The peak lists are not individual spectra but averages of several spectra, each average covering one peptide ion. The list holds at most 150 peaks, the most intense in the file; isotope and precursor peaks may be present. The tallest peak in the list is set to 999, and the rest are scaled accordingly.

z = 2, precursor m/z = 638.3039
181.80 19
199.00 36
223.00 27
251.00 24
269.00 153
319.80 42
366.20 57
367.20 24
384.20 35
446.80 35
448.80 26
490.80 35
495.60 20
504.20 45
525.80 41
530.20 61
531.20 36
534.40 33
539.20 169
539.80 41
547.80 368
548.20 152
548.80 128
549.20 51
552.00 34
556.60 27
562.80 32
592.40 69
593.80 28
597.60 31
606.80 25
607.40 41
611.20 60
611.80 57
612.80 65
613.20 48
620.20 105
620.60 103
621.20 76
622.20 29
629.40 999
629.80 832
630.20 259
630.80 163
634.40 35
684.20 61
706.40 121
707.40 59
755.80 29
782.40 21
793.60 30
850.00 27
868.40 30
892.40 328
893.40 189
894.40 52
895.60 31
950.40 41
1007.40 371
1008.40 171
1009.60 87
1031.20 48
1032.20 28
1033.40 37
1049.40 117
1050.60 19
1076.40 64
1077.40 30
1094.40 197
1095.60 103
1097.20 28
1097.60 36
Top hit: IIVHENWDSY
Assignment confidence: secure
Next best: nothing close
Mods: none | Molecular formula: C59H82N14O18 | Monoisotopic mass: 1274.5932 Da | Cleavages seen: 7 of 9 | Residues whose order the peaks leave open: H4-E5
Peak identities: [(199.00, "a2"), (251.00, "y2-H2O"), (269.00, "y2"), (384.20, "y3"), (547.80, "b9^2+"), (592.40, "b5"), (629.40, "prec-H2O^2+"), (684.20, "y5"), (706.40, "b6"), (707.40, "b6 isotope"), (892.40, "b7"), (893.40, "b7 isotope"), (950.40, "y7"), (1007.40, "b8"), (1008.40, "b8 isotope"), (1049.40, "y8"), (1050.60, "y8 isotope"), (1076.40, "b9-H2O"), (1094.40, "b9"), (1095.60, "b9 isotope")]

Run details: The sample was prepared from Danio rerio. Fragmentation type: CID. Fragments were measured at unit resolution, so match them within 0.5 m/z.